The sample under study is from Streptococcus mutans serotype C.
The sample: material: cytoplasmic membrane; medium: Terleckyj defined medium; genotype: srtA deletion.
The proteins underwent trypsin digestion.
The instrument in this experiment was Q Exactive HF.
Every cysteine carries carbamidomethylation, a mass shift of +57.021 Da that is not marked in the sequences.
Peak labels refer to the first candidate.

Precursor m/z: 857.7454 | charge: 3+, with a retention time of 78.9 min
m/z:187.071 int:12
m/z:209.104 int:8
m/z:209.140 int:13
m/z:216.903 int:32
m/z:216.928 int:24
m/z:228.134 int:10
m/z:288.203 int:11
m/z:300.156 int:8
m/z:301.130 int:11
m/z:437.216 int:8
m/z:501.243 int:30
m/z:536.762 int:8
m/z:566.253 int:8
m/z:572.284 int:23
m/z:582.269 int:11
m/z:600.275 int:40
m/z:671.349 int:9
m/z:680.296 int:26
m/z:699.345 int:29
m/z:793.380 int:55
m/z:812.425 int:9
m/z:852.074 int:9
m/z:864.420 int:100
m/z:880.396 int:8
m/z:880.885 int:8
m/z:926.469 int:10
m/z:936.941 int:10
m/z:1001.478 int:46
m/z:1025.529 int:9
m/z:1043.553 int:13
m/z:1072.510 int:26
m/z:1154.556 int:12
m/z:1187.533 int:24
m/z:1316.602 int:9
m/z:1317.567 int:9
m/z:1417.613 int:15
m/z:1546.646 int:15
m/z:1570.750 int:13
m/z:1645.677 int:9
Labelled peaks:
437.216  y3
566.253  y4
680.296  y5
793.380  y6
864.420  y7
1001.478  y8
501.243  y8(2+)
1072.510  y9
536.762  y9(2+)
1187.533  y10
1316.602  y11
1417.613  y12
880.396  y15(2+)
936.941  y16(2+)
187.071  b2
300.156  b3
600.275  b5
699.345  b6
812.425  b7
926.469  b8
1025.529  b9
1570.750  b14
582.269  b5-18
572.284  a5
671.349  a6
852.074  p-17(3+)
209.104  internal-AH
228.134  internal-IN
301.130  internal-YH
Peptide matches:
1. EGLYHVINVETEDAHALNEFDR, probability 0.99
Mods: none
Intensity explained: 80%
Backbone bonds with an ion: 17 of 21
Precursor neutral mass: 2570.214 Da